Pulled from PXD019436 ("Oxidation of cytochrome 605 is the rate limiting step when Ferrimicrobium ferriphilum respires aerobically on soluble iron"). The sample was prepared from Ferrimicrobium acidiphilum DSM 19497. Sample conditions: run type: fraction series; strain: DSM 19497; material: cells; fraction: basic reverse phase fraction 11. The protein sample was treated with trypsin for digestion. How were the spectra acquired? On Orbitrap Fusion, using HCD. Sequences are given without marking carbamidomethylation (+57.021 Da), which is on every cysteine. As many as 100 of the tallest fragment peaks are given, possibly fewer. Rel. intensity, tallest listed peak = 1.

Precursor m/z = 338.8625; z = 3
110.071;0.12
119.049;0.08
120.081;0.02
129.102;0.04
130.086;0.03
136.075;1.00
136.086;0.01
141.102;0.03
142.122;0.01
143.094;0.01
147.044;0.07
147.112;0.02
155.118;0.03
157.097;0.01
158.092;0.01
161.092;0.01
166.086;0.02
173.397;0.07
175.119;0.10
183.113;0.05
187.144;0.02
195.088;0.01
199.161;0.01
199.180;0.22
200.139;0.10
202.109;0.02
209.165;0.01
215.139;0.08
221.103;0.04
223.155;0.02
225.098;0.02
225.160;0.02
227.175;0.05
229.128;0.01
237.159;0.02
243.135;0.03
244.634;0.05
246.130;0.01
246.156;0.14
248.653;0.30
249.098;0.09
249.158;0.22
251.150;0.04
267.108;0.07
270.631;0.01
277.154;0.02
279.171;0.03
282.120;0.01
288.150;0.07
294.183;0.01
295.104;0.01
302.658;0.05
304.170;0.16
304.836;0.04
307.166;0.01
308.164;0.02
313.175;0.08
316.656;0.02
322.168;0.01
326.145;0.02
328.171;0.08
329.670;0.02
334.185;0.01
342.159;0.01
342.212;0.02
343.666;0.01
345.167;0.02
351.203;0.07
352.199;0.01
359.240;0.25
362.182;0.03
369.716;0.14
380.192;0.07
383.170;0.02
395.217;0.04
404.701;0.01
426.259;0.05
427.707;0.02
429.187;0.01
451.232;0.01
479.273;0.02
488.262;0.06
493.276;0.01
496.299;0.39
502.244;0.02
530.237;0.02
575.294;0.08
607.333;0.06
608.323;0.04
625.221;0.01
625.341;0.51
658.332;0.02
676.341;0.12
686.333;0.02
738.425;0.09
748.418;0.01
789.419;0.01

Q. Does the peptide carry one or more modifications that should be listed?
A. None to report.

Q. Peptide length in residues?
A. 8 amino acid residues.

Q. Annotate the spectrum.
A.
175.119	y1 +R
246.156	y2 +A
359.240	y3 +L
496.299	y4 +H
248.653	y4 2+
625.341	y5 +E
313.175	y5 2+
738.425	y6 +I
369.716	y6 2+
426.259	y7 2+ +L
277.154	b2 +YL
158.092	y1-NH3
229.128	y2-NH3
342.212	y3-NH3
479.273	y4-NH3
607.333	y5-H2O
304.170	y5-H2O 2+
249.158	a2
199.180	LI-CO internal
215.139	IE-CO internal
223.155	HL-CO internal
227.175	LI internal
243.135	IE internal
249.098	EH-H2O internal
251.150	HL internal
267.108	EH internal
362.182	IEH-H2O internal
380.192	IEH internal
451.232	EHLA internal
493.276	LIEH internal
110.071	imm(H)
136.075	imm(Y)

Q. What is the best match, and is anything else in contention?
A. YLIEHLAR
Match probability: 99%
Further peaks fit a co-eluting peptide: NLLTSHGFK, charge 3, m/z 339.52; its peaks: y1 147.112, y2 294.183, y3 351.203, y4 488.262, y5 575.294, y6 676.341